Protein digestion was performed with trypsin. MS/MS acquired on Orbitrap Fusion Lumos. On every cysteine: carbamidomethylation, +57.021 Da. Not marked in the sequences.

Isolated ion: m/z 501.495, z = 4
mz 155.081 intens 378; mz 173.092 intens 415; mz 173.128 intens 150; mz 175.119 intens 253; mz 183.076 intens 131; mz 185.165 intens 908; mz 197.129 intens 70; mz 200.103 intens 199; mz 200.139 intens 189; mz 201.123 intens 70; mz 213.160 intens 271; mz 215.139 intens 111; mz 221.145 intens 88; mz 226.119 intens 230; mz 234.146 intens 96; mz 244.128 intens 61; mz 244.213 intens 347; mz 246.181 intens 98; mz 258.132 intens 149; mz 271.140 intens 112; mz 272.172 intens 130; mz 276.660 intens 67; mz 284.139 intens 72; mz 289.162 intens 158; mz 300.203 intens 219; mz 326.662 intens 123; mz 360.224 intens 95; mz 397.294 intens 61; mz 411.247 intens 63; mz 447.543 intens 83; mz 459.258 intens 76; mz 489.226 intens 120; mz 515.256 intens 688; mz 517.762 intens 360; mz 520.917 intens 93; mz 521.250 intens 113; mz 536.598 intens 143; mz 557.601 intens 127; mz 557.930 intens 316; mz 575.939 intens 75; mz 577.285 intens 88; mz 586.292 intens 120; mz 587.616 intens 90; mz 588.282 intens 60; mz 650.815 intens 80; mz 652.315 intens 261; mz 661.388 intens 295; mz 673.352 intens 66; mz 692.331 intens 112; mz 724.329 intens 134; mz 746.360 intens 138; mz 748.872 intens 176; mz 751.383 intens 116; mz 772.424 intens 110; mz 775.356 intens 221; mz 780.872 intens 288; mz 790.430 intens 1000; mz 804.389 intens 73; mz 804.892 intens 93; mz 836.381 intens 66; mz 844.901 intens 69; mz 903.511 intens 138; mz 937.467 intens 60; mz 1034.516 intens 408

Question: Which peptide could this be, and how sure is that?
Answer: ATAAQLM(ox)EHPWVHPENR
Probability correct: 0.99

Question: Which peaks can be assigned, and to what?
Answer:
y4: 515.256
b2: 173.092
y8: 1034.516
b2-H2O: 155.081
y8²⁺: 517.762
y12²⁺: 780.872
y5: 652.315
y1: 175.119
b3-H2O: 226.119
y12-CH4SO²⁺: 748.872
y2: 289.162
y4²⁺: 258.132
int PWVHPE: 746.360
y11²⁺: 724.329
y5²⁺: 326.662
y9²⁺: 586.292
y6: 751.383
y12³⁺ isotope: 521.250
int AAQ: 271.140
y11-CH4SO²⁺: 692.331
y12³⁺: 520.917
y9-H2O²⁺: 577.285
y10²⁺: 650.815
y13²⁺: 844.901
y13-NH3²⁺: 836.381
b3: 244.128
y7: 937.467

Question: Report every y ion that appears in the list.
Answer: y1, y2, y4, y5, y6, y7, y8, y9, y10, y11, y12 and y13.

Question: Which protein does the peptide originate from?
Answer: Protein kinase, putative (EHI_053060, C4M3C4), residues 397 to 413.